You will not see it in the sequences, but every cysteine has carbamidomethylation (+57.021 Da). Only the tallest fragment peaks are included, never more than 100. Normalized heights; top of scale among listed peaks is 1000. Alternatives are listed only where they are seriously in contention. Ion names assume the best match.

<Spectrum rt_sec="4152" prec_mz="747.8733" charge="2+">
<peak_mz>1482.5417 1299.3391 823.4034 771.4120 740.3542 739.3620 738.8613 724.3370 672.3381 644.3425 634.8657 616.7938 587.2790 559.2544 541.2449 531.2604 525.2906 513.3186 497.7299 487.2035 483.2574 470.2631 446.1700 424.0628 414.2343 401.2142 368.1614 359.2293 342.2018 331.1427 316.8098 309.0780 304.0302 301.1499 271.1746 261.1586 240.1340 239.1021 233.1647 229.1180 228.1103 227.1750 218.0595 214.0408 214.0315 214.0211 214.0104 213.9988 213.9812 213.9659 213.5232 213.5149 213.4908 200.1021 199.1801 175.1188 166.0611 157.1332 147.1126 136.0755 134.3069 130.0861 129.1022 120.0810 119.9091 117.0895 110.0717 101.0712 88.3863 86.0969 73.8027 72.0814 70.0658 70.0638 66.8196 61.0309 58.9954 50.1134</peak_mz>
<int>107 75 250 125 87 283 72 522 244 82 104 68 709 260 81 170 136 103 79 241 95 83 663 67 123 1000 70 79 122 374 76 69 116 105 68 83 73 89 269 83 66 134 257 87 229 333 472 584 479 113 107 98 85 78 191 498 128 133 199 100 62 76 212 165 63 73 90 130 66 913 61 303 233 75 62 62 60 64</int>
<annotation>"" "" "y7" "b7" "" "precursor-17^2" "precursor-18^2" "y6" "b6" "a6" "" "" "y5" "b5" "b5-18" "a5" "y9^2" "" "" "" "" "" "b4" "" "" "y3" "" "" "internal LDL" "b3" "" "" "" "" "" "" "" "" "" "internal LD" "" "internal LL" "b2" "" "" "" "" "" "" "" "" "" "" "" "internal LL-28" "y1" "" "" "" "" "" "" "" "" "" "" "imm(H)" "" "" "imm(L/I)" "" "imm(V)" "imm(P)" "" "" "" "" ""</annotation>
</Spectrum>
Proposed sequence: CGLDLLVHGEPER (very high, 99%)
Modifications: only the fixed ones; Monoisotopic mass: 1493.7297 Da; Mass error: +1.6 ppm; Protein match: 5-methyltetrahydropteroyltriglutamate--homocysteine S-methyltransferase (CNAG_01890, J9VXF1); Position in protein: 483-495; Protein's organism: Cryptococcus neoformans; Neutral mass: 1493.732 Da; Stretches of unproven order: C1-G2, G9-E10, P11-E12

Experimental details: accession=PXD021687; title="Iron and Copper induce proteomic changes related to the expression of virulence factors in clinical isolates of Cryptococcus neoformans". Taxon: Cryptococcus neoformans VNI. The study asks how combined iron and copper exposure changes the cytoplasmic proteome of two clinical isolates of Cryptococcus neoformans var. grubii VNI with high and low pathogenicity. Each isolate was grown in minimal medium with or without 50 µM iron plus 500 µM copper, in four biological replicates, and the conditions were compared by label-free quantitative proteomics. Conditions of this sample: strain: clinical isolate 2807 (VNI); material: cytoplasmic protein extract of yeast cells; medium: minimal medium. The enzyme used for digestion was trypsin. Note that the instrument was Q Exactive HF.